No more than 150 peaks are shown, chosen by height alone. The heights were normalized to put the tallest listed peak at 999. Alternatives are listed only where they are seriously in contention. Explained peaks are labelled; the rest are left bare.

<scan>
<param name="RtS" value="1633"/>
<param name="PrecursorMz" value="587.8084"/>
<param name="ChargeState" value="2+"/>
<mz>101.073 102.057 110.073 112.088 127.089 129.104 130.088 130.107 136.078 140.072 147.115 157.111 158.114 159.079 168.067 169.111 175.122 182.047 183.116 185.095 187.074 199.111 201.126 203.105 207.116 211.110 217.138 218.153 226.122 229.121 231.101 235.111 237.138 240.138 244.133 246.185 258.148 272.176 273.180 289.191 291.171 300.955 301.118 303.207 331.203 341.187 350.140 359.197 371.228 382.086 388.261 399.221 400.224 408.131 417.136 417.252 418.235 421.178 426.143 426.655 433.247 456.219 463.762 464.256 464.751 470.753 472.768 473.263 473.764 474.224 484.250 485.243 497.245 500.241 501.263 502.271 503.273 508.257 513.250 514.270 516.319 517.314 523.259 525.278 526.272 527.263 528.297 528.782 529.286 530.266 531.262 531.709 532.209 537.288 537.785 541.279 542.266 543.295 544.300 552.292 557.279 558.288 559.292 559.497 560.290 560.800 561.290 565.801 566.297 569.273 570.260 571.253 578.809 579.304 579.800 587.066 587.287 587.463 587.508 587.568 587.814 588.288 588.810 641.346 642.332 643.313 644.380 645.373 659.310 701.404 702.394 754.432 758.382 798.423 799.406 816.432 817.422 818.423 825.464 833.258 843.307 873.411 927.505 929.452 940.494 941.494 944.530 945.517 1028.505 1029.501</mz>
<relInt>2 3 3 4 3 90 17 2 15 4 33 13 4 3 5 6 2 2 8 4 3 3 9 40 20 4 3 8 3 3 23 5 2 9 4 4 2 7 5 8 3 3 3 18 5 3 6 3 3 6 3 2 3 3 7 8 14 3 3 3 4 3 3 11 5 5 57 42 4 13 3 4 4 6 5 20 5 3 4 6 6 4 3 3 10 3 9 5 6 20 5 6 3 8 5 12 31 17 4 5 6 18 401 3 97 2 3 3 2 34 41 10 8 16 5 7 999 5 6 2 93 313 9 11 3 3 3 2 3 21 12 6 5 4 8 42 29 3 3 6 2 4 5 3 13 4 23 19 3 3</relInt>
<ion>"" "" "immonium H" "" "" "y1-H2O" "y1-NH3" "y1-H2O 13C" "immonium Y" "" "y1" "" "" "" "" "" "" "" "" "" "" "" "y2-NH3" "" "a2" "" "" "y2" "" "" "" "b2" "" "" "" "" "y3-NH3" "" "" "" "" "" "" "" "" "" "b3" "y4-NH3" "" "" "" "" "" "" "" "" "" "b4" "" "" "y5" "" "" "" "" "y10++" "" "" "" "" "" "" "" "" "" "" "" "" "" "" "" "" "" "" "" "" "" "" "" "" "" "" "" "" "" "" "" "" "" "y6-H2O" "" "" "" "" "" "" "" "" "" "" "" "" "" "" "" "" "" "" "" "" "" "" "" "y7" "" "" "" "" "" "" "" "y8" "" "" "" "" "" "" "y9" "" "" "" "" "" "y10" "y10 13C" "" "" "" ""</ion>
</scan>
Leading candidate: AYN(+0.98)AIAHGTGAK
Assignment confidence: 0.70

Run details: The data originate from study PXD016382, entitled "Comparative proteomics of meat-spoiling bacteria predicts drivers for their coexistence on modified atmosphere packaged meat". For digestion, trypsin was used. Acquired on Q Exactive HF-X with HCD.